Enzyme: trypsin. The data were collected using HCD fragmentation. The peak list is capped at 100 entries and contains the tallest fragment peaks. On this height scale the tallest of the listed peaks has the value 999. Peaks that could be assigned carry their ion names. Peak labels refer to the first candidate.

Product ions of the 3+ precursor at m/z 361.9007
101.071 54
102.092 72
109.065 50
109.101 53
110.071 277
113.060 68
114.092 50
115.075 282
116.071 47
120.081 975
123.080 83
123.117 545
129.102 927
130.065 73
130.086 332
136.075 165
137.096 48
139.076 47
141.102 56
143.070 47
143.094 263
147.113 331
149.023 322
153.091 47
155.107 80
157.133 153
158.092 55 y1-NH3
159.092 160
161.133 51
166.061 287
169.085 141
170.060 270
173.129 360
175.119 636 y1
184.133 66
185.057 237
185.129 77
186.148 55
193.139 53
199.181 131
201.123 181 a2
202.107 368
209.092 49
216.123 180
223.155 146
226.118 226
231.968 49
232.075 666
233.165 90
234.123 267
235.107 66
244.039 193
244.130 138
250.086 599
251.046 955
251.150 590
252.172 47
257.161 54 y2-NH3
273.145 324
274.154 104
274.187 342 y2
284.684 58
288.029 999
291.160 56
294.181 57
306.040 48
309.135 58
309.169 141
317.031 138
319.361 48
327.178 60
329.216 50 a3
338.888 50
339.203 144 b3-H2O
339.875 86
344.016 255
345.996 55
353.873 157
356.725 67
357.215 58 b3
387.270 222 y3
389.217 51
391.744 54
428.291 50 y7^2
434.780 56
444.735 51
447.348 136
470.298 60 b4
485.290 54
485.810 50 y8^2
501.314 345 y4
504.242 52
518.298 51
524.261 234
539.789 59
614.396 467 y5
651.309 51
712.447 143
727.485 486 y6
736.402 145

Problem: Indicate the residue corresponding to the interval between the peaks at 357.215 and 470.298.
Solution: For a gap of 113.083, the match is leucine or isoleucine (L/I), with residue mass 113.084.

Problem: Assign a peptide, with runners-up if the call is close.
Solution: LDKLLNLVR
Conf.: high

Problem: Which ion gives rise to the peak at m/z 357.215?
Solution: Assignment for m/z 357.215: b3, i.e. the first 3 residues (LDK), charge 1+.

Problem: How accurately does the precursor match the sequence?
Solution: From the calculated m/z, 361.9010, an error of -0.8 ppm follows.

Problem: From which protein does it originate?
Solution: Dynein axonemal intermediate chain 1 (DNAI1, Q9UI46), residues 685 to 693.

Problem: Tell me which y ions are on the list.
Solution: y1, y2, y3, y4, y5, y6, y7 and y8.